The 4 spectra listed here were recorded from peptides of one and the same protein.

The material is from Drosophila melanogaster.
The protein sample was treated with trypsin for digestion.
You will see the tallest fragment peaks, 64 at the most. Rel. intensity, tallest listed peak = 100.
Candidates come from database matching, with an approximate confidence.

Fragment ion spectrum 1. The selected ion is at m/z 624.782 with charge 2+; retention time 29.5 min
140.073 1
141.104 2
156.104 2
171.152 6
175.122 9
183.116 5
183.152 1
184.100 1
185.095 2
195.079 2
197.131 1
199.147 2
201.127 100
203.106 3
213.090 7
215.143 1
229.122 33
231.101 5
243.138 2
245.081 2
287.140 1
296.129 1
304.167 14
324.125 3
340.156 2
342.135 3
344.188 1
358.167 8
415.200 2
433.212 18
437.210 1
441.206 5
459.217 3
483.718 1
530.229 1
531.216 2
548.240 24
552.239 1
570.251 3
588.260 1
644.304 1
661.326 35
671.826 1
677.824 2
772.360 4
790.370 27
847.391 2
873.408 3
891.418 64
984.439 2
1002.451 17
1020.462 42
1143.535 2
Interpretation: DLETELDEER (confidence 0.99)
Fragment ions: y1 (175.122); a2 (201.127); internal-ET-CO (203.106); internal-ET-H2O (213.090); internal-LE-CO (215.143); b2 (229.122); internal-ET (231.101); internal-LE (243.138); internal-DE (245.081); y2-NH3 (287.140); y2 (304.167); b3-H2O (340.156); internal-LET (344.188); b3 (358.167); y3-H2O (415.200); y3 (433.212); y7-H2O++ (437.210); b4-H2O (441.206); b4 (459.217); y4-H2O (530.229); y4-NH3 (531.216); y4 (548.240); b5-H2O (570.251); b5 (588.260); y5-NH3 (644.304); y5 (661.326); y6-H2O (772.360); y6 (790.370); y7-H2O (873.408); y7 (891.418); y8-H2O (1002.451); y8 (1020.462)

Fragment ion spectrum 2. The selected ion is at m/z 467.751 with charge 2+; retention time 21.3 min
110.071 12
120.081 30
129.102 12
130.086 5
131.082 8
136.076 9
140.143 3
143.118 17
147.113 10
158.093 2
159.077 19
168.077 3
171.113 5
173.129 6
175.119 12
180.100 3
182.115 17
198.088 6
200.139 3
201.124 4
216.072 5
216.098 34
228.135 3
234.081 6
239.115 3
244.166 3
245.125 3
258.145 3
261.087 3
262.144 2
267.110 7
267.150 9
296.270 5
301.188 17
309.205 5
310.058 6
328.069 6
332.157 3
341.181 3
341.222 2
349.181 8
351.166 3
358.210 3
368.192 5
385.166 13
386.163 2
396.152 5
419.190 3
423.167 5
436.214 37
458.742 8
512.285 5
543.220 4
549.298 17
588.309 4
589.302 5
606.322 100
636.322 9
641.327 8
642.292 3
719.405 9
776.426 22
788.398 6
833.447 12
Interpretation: TGGIGLSSSR (confidence 0.99)
Fragment ions: a2 (131.082); internal-GI-CO (143.118); y1-NH3 (158.093); b2 (159.077); internal-GI (171.113); internal-LS-CO (173.129); y1 (175.119); b3-H2O (198.088); internal-LS (201.124); b3 (216.098); internal-GGI (228.135); y2-NH3 (245.125); internal-GLS (258.145); y3-NH3 (332.157); y3 (349.181); b5-H2O (368.192); y4-NH3 (419.190); y4 (436.214); precursor-H2O++ (458.742); y5 (549.298); y6-H2O (588.309); y6 (606.322); y7 (719.405); y8 (776.426); y9 (833.447)

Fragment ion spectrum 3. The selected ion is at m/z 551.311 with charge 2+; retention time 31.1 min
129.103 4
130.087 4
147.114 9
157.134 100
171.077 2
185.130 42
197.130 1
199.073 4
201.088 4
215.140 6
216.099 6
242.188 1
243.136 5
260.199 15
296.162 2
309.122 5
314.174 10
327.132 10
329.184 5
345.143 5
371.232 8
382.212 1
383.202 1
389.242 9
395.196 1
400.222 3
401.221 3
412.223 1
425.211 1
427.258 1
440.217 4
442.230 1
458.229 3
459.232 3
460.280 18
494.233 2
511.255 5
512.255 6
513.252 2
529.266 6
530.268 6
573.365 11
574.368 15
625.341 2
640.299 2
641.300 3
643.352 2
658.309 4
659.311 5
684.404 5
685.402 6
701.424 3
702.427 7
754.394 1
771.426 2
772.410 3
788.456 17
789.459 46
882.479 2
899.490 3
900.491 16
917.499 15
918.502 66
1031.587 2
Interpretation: ALESQLAELK (confidence 0.99)
Fragment ions: y1-H2O (129.103); y1-NH3 (130.087); y1 (147.114); a2 (157.134); b2 (185.130); internal-AE (201.088); internal-LE-CO (215.140); internal-SQ (216.099); y2-H2O (242.188); internal-LE (243.136); y2 (260.199); b3-H2O (296.162); b3 (314.174); internal-ESQ-H2O (327.132); internal-SQL (329.184); internal-ESQ (345.143); y3-H2O (371.232); y3 (389.242); internal-SQLA (400.222); internal-LAEL (427.258); internal-QLAE (442.230); internal-LESQ (458.229); y4 (460.280); b5-H2O (511.255); b5 (529.266); y5 (573.365); y6-NH3 (684.404); y6 (701.424); y7-NH3 (771.426); y7 (788.456); y8-H2O (899.490); y8 (917.499)

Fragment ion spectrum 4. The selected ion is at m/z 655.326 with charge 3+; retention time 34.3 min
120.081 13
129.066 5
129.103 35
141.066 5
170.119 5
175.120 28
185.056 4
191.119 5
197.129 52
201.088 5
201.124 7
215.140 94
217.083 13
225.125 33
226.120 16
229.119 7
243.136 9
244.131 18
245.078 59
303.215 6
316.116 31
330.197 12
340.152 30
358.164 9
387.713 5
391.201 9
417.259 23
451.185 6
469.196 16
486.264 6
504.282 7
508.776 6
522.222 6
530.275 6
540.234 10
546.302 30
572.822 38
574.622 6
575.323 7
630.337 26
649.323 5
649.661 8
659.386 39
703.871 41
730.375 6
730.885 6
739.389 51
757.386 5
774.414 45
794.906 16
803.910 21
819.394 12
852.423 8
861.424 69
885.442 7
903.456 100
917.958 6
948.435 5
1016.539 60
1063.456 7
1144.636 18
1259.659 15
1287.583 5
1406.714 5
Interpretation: ELDEAFDKIEDLENKR (confidence 0.99)
Fragment ions: imm F (120.081); y1 (175.120); internal-EA (201.088); internal-LD-CO (201.124); a2 (215.140); internal-DE-CO (217.083); b2-H2O (225.125); internal-LD (229.119); b2 (243.136); internal-DK (244.131); internal-DE (245.078); y2 (303.215); internal-DEA (316.116); y5++ (330.197); b3-H2O (340.152); b3 (358.164); y6++ (387.713); internal-FDK (391.201); y3 (417.259); b4-H2O (469.196); internal-FDKI (504.282); y8++ (508.776); b5-H2O (540.234); y4 (546.302); y9++ (572.822); y14+++ (574.622); y10++ (630.337); precursor-H2O+++ (649.323); precursor-H2O+++ isotope (649.661); y5 (659.386); y11++ (703.871); y12++ (739.389); y6-NH3 (757.386); y6 (774.414); y13-H2O++ (794.906); y13++ (803.910); y14-H2O++ (852.423); y14++ (861.424); y7-H2O (885.442); y7 (903.456); b8 (948.435); y8 (1016.539); y9 (1144.636); y10 (1259.659); b11-H2O (1287.583)

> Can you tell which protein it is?
Myosin heavy chain, non-muscle (zip, Q99323).